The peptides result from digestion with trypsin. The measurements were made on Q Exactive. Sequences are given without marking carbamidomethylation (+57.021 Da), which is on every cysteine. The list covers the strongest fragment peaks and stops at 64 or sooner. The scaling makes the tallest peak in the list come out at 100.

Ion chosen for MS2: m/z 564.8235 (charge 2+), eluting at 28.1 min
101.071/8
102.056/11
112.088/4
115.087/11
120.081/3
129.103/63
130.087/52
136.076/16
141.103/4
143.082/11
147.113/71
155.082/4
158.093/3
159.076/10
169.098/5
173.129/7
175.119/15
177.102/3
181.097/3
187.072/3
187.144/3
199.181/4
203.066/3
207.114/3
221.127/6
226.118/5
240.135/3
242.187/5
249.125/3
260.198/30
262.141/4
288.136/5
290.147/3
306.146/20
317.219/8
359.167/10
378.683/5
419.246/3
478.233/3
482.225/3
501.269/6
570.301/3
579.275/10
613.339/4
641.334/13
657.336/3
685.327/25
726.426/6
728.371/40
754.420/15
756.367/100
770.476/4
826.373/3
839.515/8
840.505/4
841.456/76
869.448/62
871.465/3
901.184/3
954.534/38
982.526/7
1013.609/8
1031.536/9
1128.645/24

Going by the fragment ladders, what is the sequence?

The 2+ precursor at m/z 564.8235 corresponds to a neutral mass of 1127.632 Da.

Starting from water plus a proton (19.018), the y series reads from the C-terminus:
y1 147.113: +128.095 = K
y2 260.198: +113.085 = L/I
y? 770.476: +510.278 = a gap, left open
y? 1013.609: +243.133 = a gap that fits D + K, or R + S (order open)
Mass difference, last y ion to MH+: 115.03 = D

The b series goes from the N-terminus, and its starting value is a proton (1.007):
b2 203.066: +202.059 = a gap that fits A + M, or D + S (order open)
b3 359.167: +156.101 = R
b? 685.327: +326.160 = a gap, left open
b? 756.367: +71.040 = A
b? 869.448: +113.081 = L/I
b? 982.526: +113.078 = L/I
From the final b ion to the full peptide (MH+, water subtracted): 128.10 = K

Joining the ladders at b 203.066 and y 1013.609: 87.03 = S

That gives DSR[gap 326.160]ALLK; these steps do not settle the rest. Read L as L or I.

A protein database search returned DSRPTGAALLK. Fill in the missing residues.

PTGA weighs 326.159, for the gap of 326.160.
Total: 1127.630 Da calculated, 1127.632 Da from the precursor.

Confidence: high, 99%
Peak labels:
y1	147.113
y2	260.198
y8	770.476
y10	1013.609
b2	203.066
b3	359.167
b7	685.327
b8	756.367
b8++	378.683
b9	869.448
b10	982.526
y1-H2O	129.103
y1-NH3	130.087
y2-H2O	242.187
a8	728.371
a9	841.456
a10	954.534
internal AA-CO	115.087
internal AA	143.082
internal TG	159.076
immonium R-NH3	112.088